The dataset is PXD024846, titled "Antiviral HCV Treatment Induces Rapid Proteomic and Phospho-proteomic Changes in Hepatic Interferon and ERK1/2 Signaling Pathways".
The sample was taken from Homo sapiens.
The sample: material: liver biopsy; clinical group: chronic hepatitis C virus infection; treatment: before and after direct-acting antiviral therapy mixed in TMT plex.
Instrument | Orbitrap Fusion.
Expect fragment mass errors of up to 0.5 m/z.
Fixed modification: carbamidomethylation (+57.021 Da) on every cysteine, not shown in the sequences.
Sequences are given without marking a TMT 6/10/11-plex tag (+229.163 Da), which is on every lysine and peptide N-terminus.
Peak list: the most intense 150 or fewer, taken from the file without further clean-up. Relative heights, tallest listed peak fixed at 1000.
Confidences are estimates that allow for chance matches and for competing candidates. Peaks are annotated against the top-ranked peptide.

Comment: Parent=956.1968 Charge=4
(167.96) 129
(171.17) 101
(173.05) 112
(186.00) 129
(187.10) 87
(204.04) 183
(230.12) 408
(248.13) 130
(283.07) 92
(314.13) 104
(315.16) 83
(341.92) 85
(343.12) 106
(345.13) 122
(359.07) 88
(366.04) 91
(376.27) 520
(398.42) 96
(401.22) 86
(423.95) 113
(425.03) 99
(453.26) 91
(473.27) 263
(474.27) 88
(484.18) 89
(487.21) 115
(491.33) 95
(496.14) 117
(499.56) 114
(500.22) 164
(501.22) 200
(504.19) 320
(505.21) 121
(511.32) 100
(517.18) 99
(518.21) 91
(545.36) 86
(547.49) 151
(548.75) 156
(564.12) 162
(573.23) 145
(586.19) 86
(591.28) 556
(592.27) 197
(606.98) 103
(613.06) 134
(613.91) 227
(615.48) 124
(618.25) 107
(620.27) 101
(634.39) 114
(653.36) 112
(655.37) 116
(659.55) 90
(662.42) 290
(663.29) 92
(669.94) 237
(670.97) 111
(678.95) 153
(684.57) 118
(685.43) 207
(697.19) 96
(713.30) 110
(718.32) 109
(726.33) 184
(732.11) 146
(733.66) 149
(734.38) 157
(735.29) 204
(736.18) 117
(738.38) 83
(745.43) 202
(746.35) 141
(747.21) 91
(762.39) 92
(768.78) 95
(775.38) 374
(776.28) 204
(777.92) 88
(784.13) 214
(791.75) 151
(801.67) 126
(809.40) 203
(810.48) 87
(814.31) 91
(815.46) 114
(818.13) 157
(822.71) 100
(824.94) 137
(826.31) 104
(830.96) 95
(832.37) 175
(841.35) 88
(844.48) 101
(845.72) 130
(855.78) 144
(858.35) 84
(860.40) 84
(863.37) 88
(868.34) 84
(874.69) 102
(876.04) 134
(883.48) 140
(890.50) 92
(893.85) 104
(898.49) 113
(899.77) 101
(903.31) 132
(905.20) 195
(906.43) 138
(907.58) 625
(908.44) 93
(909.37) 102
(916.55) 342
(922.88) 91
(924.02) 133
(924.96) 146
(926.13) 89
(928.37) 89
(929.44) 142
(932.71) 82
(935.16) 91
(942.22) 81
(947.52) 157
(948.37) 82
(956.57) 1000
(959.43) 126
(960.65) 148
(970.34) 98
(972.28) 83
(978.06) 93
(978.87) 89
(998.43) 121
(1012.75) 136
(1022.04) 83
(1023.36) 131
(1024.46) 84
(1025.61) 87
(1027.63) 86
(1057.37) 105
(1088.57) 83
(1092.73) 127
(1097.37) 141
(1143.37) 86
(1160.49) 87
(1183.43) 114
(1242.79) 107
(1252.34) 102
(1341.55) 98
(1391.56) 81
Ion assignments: 345.13 = b1 | 376.27 = y1 | 473.27 = a2 | 501.22 = b2 | 504.19 = y2 | 505.21 = y2 iso1 | 591.28 = y3 | 592.27 = y3 iso1 | 662.42 = y4 | 663.29 = y4 iso1 | 669.94 = b9++ | 685.43 = b4 | 735.29 = b11-H3PO4++ | 809.40 = y5 | 810.48 = y5 iso1 | 814.31 = b5 | 883.48 = b6-H3PO4 | 905.20 = b13++ | 978.06 = b15-H3PO4++ | 998.43 = b7-H3PO4 or y17-H2O++ | 1023.36 = y7 | 1024.46 = y7 iso1 | 1092.73 = b18-H3PO4++ | 1242.79 = y21++
Best candidate: DRPSES(+79.97)DELQTIQEDSAATSESLDVM(+15.99)ASQK [70%]; or DRPS(+79.97)ESDELQTIQEDSAATSESLDVM(+15.99)ASQK [30%]
Too few site-determining ions to place the modification firmly.
Protein's organism: Homo sapiens